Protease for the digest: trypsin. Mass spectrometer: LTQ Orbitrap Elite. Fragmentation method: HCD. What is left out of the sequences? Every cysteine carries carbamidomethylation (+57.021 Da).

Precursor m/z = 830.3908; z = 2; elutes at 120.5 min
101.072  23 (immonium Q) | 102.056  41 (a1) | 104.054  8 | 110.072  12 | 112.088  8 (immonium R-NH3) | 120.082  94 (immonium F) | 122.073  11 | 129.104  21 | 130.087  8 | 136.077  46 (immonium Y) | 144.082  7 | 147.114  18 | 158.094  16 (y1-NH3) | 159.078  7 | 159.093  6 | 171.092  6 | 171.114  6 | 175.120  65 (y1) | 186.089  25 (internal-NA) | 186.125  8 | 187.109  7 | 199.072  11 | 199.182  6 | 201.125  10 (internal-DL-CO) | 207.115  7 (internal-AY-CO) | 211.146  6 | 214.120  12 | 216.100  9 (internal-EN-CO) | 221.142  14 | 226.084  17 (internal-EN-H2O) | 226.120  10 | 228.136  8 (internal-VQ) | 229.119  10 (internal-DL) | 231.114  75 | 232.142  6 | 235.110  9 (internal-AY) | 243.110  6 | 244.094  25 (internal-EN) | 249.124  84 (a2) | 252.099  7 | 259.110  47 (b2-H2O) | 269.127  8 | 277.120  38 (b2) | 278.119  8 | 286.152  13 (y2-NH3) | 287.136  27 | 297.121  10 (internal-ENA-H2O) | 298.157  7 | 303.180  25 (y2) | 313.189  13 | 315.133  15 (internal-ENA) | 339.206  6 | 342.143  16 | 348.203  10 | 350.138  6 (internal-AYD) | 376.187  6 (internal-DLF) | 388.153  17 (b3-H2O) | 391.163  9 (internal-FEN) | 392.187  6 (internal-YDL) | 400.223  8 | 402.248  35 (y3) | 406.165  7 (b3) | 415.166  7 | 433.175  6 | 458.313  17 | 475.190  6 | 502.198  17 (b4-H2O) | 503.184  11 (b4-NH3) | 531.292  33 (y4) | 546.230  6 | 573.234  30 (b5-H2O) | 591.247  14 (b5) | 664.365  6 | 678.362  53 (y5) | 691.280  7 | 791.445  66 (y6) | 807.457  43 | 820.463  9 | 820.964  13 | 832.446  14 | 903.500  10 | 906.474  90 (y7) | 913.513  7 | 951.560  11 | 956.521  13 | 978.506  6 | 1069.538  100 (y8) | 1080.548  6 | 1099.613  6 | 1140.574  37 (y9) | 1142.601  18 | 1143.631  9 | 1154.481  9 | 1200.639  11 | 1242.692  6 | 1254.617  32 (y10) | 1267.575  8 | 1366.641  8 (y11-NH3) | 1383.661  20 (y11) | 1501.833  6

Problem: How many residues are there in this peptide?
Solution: Residues: 13.

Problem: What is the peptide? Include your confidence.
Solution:
* EFENAYDLFEVQR | 99%

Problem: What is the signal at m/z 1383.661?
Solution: m/z: 1383.661 | Ion: y11 | Description: the last 11 residues (ENAYDLFEVQR), charge 1+

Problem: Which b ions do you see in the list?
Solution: b2, b3 and b5.

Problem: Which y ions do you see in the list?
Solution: y1, y2, y3, y4, y5, y6, y7, y8, y9, y10 and y11.

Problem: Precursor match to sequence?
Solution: The error is +5.7 ppm, given a calculated m/z of 830.3861.